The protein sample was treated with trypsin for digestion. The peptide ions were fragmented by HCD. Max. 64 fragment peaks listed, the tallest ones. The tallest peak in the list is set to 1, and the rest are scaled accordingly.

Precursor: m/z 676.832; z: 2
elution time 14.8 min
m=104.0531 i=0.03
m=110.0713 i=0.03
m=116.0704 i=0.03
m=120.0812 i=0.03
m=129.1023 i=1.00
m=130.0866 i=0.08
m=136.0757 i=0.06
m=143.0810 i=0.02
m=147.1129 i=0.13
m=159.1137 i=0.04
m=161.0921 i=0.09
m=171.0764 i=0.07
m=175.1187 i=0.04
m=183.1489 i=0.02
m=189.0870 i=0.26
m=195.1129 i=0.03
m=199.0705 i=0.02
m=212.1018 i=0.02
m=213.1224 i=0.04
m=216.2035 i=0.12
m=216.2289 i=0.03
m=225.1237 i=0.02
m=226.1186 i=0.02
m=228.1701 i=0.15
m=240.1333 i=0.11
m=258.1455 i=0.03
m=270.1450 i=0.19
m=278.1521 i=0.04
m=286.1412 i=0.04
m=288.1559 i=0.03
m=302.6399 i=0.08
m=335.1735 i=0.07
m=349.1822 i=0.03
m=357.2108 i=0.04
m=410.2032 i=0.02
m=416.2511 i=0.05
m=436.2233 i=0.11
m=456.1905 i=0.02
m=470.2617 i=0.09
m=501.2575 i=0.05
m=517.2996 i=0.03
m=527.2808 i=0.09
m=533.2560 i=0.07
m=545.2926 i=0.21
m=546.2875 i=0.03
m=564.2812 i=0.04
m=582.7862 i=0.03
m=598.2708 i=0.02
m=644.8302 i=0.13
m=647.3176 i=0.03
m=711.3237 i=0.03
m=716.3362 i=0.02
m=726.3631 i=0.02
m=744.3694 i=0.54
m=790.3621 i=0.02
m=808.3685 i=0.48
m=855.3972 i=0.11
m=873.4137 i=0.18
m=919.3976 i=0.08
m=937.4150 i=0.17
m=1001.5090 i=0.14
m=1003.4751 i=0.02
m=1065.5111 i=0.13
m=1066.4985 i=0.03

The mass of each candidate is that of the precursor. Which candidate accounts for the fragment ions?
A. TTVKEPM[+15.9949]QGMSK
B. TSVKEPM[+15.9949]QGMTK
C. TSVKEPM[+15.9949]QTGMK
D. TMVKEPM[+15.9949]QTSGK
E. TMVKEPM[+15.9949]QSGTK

Candidate C: TSVKEPM[+15.9949]QTGMK.

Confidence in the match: high
Labelled peaks:
147.11: y1 +K
278.15: y2 +M
335.17: y3 +G
436.22: y4 +T
564.28: y5 +Q
711.32: y6 +M[+15.9949]
808.37: y7 +P
937.42: y8 +E
1065.51: y9 +K
533.26: y9++
582.79: y10++ +V
189.09: b2 +TS
288.16: b3 +V
416.25: b4 +K
545.29: b5 +E
129.10: y1-H2O
130.09: y1-NH3
647.32: y6-CH4SO
744.37: y7-CH4SO
790.36: y7-H2O
873.41: y8-CH4SO
919.40: y8-H2O
1001.51: y9-CH4SO
501.26: y9-CH4SO++
171.08: b2-H2O
270.15: b3-H2O
527.28: b5-H2O
161.09: a2
517.30: a5
644.83: p-CH4SO++
228.17: int(VK)
240.13: int(KE-H2O)
258.15: int(KE)
357.21: int(VKE)
104.05: immonium M